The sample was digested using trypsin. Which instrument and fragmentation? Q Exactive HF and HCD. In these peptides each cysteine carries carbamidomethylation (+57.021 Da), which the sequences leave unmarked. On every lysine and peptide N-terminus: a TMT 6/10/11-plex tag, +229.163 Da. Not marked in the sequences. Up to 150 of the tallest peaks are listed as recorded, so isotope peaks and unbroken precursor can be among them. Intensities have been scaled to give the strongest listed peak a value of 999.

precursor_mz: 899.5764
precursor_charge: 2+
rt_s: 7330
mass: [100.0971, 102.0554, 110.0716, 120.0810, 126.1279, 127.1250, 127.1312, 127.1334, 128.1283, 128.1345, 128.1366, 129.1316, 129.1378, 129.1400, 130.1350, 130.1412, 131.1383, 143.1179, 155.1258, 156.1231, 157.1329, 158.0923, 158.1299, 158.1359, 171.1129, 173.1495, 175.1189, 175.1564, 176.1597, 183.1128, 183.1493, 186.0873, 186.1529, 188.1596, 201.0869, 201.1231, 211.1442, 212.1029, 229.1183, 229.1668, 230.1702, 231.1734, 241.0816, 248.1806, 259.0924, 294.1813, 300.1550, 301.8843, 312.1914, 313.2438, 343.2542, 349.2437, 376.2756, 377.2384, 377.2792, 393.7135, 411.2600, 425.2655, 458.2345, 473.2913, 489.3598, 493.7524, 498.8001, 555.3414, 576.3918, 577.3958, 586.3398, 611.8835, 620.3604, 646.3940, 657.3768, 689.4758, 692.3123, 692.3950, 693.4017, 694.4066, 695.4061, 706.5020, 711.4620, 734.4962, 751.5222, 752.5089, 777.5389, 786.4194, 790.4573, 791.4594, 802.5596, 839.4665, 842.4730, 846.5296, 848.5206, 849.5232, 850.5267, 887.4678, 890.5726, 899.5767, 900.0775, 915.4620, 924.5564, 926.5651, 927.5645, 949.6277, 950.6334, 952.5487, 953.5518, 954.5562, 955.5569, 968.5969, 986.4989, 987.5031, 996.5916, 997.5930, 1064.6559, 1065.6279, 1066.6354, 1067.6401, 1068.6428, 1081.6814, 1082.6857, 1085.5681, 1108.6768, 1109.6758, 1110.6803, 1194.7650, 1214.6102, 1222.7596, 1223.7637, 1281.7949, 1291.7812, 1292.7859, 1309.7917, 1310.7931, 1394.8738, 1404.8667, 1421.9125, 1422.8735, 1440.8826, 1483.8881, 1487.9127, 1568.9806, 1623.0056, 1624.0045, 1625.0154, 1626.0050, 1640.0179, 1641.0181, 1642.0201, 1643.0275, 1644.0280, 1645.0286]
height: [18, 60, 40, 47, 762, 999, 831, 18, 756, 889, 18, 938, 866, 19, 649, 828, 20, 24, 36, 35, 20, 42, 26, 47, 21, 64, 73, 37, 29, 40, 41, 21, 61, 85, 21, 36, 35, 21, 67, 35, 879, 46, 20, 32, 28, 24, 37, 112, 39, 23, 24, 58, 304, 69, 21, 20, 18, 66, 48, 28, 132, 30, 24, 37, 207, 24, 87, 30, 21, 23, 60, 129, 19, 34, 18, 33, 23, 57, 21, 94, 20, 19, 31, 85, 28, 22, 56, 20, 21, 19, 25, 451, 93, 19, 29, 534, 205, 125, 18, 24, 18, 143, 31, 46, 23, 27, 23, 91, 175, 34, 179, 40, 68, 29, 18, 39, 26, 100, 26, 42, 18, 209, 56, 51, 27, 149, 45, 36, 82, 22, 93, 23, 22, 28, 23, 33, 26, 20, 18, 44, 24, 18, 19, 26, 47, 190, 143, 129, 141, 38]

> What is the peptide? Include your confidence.
FKDFLLSLK (confident, 99%)

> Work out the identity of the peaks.
reporter ion at 127.1250, reporter ion at 129.1316, reporter ion at 128.1345, whole tag at 230.1702, reporter ion at 129.1378, reporter ion at 127.1312, reporter ion at 130.1412, reporter ion at 126.1279, reporter ion at 128.1283, reporter ion at 130.1350, parent++ at 899.5767, b3 at 849.5232, y1 at 376.2756, b5 at 1109.6758, y3 at 576.3918, parent++ 13C at 900.0775, b4 at 996.5916, b6 at 1222.7596, y6 at 949.6277, y2 at 489.3598, y4 at 689.4758, a5 at 1081.6814, b2 at 734.4962, b7 at 1309.7917, b3 13C at 850.5267, a4 at 968.5969, b7-H2O at 1291.7812, b1 at 377.2384, y7 at 1064.6559, a1 at 349.2437, a2 at 706.5020, b5 13C at 1110.6803, y5 at 802.5596, a6 at 1194.7650, imm F at 120.0810, whole tag 13C at 231.1734, b6 13C at 1223.7637, b4 13C at 997.5930, int(LS-H2O) at 183.1128, b5++ at 555.3414, int(LS) at 201.1231, a7 at 1281.7949, b8 at 1422.8735, y6 13C at 950.6334, b6++ at 611.8835, parent-H2O++ at 890.5726, int(KD) at 473.2913, b8-H2O at 1404.8667, a5 13C at 1082.6857, y3 13C at 577.3958, b4++ at 498.8001, y8 at 1421.9125, b7 13C at 1310.7931, b7-H2O++ at 646.3940, b7-H2O 13C at 1292.7859, a8 at 1394.8738, int(KDF) at 620.3604, y1 13C at 377.2792, y8++ at 711.4620, reporter ion at 131.1383, reporter ion at 129.1400, reporter ion at 127.1334, reporter ion at 128.1366

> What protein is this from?
Kinectin (Ktn1, Q61595), residues 287 to 295.